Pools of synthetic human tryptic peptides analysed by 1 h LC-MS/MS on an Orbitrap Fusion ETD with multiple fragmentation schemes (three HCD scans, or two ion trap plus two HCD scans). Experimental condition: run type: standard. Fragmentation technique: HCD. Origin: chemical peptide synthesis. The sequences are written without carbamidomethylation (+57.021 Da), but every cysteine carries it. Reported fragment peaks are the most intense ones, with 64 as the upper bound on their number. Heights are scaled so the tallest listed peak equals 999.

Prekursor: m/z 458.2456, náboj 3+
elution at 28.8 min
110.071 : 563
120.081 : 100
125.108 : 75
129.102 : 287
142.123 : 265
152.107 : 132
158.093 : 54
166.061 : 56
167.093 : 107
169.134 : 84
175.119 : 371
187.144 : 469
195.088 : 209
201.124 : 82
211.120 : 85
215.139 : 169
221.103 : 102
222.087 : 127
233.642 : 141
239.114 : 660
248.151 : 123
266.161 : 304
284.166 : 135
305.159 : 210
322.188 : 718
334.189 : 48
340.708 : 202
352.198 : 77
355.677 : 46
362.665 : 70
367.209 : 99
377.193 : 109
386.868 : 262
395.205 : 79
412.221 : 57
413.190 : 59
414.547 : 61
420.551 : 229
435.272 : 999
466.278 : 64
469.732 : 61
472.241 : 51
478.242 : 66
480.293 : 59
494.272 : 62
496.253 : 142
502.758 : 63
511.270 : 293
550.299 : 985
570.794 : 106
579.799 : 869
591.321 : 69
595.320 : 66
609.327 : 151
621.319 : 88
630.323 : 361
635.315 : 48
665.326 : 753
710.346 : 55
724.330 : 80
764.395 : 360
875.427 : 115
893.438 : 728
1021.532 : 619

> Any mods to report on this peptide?
None to report.

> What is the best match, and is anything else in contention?
1. LTHKEVDDLFR, 0.99

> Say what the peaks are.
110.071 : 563 imm. H
120.081 : 100 imm. F
125.108 : 75 unassigned
129.102 : 287 unassigned
142.123 : 265 unassigned
152.107 : 132 unassigned
158.093 : 54 y1-NH3+
166.061 : 56 unassigned
167.093 : 107 unassigned
169.134 : 84 unassigned
175.119 : 371 y1+
187.144 : 469 a2+
195.088 : 209 unassigned
201.124 : 82 unassigned
211.120 : 85 internal TH-CO
215.139 : 169 b2+
221.103 : 102 internal TH-H2O
222.087 : 127 unassigned
233.642 : 141 unassigned
239.114 : 660 internal TH
248.151 : 123 unassigned
266.161 : 304 internal HK
284.166 : 135 unassigned
305.159 : 210 y2-NH3+
322.188 : 718 y2+
334.189 : 48 b3-H2O+
340.708 : 202 unassigned
352.198 : 77 b3+
355.677 : 46 unassigned
362.665 : 70 unassigned
367.209 : 99 internal THK
377.193 : 109 internal HKE-H2O
386.868 : 262 y9+++
395.205 : 79 internal HKE
412.221 : 57 b7++
413.190 : 59 unassigned
414.547 : 61 unassigned
420.551 : 229 y10+++
435.272 : 999 y3+
466.278 : 64 unassigned
469.732 : 61 b8++
472.241 : 51 internal KEVD
478.242 : 66 unassigned
480.293 : 59 b4+
494.272 : 62 internal HKEV
496.253 : 142 internal THKE
502.758 : 63 y8-NH3++
511.270 : 293 y8++
550.299 : 985 y4+
570.794 : 106 y9-H2O++
579.799 : 869 y9++
591.321 : 69 b5-H2O+
595.320 : 66 unassigned
609.327 : 151 unassigned
621.319 : 88 y10-H2O++
630.323 : 361 y10++
635.315 : 48 unassigned
665.326 : 753 y5+
710.346 : 55 unassigned
724.330 : 80 unassigned
764.395 : 360 y6+
875.427 : 115 y7-H2O+
893.438 : 728 y7+
1021.532 : 619 y8+